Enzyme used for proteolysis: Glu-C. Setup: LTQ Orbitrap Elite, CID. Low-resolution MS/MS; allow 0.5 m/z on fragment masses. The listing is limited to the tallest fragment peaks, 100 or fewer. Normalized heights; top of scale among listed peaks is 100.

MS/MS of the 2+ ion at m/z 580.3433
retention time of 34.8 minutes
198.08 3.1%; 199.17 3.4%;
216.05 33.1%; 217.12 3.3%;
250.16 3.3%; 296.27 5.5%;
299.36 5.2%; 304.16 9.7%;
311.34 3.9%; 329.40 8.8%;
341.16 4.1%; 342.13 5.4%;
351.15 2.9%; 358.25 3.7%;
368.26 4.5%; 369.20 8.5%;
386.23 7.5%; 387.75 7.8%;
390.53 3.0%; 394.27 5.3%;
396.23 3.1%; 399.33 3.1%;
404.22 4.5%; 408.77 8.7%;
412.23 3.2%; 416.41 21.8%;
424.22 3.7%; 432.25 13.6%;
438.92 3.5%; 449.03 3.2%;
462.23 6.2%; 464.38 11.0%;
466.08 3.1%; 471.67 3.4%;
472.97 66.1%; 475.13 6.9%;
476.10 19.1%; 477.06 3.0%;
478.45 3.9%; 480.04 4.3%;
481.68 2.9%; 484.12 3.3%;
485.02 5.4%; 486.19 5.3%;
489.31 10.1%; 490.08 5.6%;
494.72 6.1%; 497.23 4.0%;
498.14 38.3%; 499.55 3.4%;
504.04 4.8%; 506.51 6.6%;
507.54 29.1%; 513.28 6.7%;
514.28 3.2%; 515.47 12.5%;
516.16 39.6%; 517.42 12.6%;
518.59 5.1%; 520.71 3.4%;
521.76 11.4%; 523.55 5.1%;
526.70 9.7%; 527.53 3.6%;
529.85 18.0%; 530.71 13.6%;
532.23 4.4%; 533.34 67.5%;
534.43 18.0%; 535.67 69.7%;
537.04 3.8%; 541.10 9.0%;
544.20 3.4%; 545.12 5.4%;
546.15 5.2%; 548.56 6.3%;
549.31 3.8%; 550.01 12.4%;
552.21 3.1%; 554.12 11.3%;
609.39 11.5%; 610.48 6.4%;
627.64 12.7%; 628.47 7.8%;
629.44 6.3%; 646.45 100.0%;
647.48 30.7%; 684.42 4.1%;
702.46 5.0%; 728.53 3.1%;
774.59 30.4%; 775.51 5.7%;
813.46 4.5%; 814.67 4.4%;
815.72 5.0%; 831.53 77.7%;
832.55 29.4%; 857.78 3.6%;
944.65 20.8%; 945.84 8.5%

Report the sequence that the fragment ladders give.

The uncharged mass of the precursor at m/z 580.3433 (2+) is 1158.672 Da.

y series, read from the C-terminus, beginning at water plus a proton (19.018):
y2 304.16: +285.14 = tentatively E + R, or V + W, order unknown
y3 432.25: +128.09 = K/Q
y4 533.34: +101.09 = T
y5 646.45: +113.11 = L/I
y6 774.59: +128.14 = K/Q
y7 831.53: +56.94 = G
y8 944.65: +113.12 = L/I
Mass difference, last y ion to MH+: 215.03 = tentatively K/Q + S, or N + T, order unknown

b fragments, read from the N-terminus, starting with one proton (1.007):
b2 216.05: +215.04 = tentatively K/Q + S, or N + T, order unknown
b4 386.23: +170.18 = tentatively A + V, or G + L/I, order unknown
b 728.53: +342.30 = tentatively R + W, order unknown
End of the b ladder to MH+ - H2O: 413.14 = a stretch that the mass alone does not identify

Combined: [215.04]LG(K/Q)LT(K/Q)[285.14]. These steps give only the mass of each gap. Mass does not tell L from I, so L stands for either.

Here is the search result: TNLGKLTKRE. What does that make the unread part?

215.04 Da is TN, whose residues add up to 215.091.
285.14 Da is RE, whose residues add up to 285.144.
The whole peptide comes to 1158.672 Da, against 1158.672 measured.

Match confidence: almost certain
Interpreted peaks:
b2-H2O: 198.08
b2-NH3: 199.17
b2: 216.05
y2: 304.16
a4: 358.25
b4-H2O: 368.26
b4-NH3: 369.20
b4: 386.23
y7^2: 416.41
y3: 432.25
y8^2: 472.97
y9^2: 529.85
y4: 533.34
y4+i: 534.43
b6-H2O: 609.39
y5: 646.45
y5+i: 647.48
b7: 728.53
y6: 774.59
y6+i: 775.51
y7: 831.53
y7+i: 832.55
y8: 944.65
y8+i: 945.84